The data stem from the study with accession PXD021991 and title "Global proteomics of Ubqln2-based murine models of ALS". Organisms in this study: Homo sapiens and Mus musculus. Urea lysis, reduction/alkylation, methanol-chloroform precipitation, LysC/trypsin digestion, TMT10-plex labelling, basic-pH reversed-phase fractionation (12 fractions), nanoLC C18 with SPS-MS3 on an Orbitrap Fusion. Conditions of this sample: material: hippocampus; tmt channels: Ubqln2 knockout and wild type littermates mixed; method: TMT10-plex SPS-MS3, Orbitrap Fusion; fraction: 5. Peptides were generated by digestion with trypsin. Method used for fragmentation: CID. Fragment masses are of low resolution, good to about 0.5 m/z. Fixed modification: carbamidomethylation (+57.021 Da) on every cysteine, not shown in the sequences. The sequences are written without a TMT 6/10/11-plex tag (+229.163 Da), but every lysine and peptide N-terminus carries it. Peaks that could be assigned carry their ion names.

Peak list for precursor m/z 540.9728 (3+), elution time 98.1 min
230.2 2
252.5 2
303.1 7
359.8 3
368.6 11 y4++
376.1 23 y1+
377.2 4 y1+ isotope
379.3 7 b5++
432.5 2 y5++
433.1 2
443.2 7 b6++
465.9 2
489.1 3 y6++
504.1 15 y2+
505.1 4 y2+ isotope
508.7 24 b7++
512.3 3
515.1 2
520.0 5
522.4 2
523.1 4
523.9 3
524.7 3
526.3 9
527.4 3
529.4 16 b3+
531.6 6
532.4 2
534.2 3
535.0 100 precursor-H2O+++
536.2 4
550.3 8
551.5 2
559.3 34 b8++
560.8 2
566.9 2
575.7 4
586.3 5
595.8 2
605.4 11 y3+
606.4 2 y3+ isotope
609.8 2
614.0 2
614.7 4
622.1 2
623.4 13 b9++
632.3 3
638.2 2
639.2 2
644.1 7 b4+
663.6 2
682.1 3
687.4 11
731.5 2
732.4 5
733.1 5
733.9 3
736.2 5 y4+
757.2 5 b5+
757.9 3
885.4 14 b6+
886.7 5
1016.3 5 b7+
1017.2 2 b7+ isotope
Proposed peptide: IDADIQMTQK
Confidence: confident, 99%
Close rivals: none
Modified residues: only the fixed ones | Precursor error: +0.5 ppm | Intensity explained: 69% | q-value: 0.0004 | From protein: Rab-like protein 2A (Rabl2, E9Q9D5) | Residues: 135-144 | Stretches of unproven order: I1-A3